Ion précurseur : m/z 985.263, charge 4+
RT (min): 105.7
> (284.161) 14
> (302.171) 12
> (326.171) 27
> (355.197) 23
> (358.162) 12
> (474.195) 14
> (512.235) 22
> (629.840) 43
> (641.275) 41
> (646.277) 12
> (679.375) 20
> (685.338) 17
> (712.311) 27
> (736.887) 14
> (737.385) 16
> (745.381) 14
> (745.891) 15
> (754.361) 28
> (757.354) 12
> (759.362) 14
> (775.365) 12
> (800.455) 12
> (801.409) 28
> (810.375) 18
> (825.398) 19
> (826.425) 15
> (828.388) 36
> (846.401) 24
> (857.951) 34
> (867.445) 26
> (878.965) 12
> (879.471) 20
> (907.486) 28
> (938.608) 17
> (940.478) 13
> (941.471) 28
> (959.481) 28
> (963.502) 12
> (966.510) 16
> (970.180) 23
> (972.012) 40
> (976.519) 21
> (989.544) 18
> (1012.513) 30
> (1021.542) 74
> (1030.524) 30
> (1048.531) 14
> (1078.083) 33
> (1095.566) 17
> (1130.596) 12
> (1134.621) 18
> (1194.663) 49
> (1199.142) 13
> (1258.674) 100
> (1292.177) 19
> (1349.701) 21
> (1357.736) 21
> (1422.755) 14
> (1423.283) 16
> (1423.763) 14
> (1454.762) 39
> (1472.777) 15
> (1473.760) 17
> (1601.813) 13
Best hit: TVTAWDTAIAPLDGEELIVEVLEDVPLTM[+15.9949]HNFVRK
Estimated confidence: 0.99
Alternatives: none
PTMs: oxidation on M29 | Monoisotopic mass: 3937.0183 Da | Matched intensity: 71% | Source protein: Serine/threonine-protein kinase A-Raf (Araf, P04627) | Residues: 70-104 | Order taken from the database: T1-T3, A4-T7, P11-L12, G14-E15, P26-L27, T28-M29, H30-K35
What each peak is:
> (284.161) 14 b3-H2O
> (302.171) 12 b3
> (326.171) 27 internal-PLD
> (355.197) 23 b4-H2O
> (358.162) 12 internal-LED
> (474.195) 14 internal-TAWD
> (512.235) 22 internal-PLDGE
> (629.840) 43 y10²⁺
> (641.275) 41 internal-PLDGEE
> (646.277) 12 ?
> (679.375) 20 y11²⁺
> (685.338) 17 ?
> (712.311) 27 ?
> (736.887) 14 y12²⁺
> (737.385) 16 y12²⁺ isotope
> (745.381) 14 ?
> (745.891) 15 ?
> (754.361) 28 ?
> (757.354) 12 b7-H2O
> (759.362) 14 ?
> (775.365) 12 b7
> (800.455) 12 y6
> (801.409) 28 y13²⁺
> (810.375) 18 ?
> (825.398) 19 ?
> (826.425) 15 ?
> (828.388) 36 b8-H2O
> (846.401) 24 b8
> (857.951) 34 y14²⁺
> (867.445) 26 ?
> (878.965) 12 ?
> (879.471) 20 ?
> (907.486) 28 y15²⁺
> (938.608) 17 ?
> (940.478) 13 ?
> (941.471) 28 b9-H2O
> (959.481) 28 b9
> (963.502) 12 y16-NH3²⁺
> (966.510) 16 ?
> (970.180) 23 y25³⁺
> (972.012) 40 y16²⁺
> (976.519) 21 ?
> (989.544) 18 y17-CH4SO²⁺
> (1012.513) 30 b10-H2O
> (1021.542) 74 y17²⁺
> (1030.524) 30 b10
> (1048.531) 14 y8
> (1078.083) 33 y18²⁺
> (1095.566) 17 ?
> (1130.596) 12 ?
> (1134.621) 18 y19²⁺
> (1194.663) 49 ?
> (1199.142) 13 y20²⁺
> (1258.674) 100 y10
> (1292.177) 19 y22²⁺
> (1349.701) 21 y23²⁺
> (1357.736) 21 y11
> (1422.755) 14 y25-CH4SO²⁺
> (1423.283) 16 ?
> (1423.763) 14 ?
> (1454.762) 39 y25²⁺
> (1472.777) 15 y12
> (1473.760) 17 ?
> (1601.813) 13 y13

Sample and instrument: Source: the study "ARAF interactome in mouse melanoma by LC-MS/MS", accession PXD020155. Taxonomy: Mus musculus. The sample: strain: NRAS-mutated mouse melanoma cells; material: cultured melanoma cells; medium: HAM F-12 with 10% fetal bovine serum; extract: anti-ARAF immunoprecipitation, on-bead tryptic digest. Proteins were subjected to digestion with trypsin. The peptide ions were fragmented by HCD; the mass spectrometer was Q Exactive HF-X.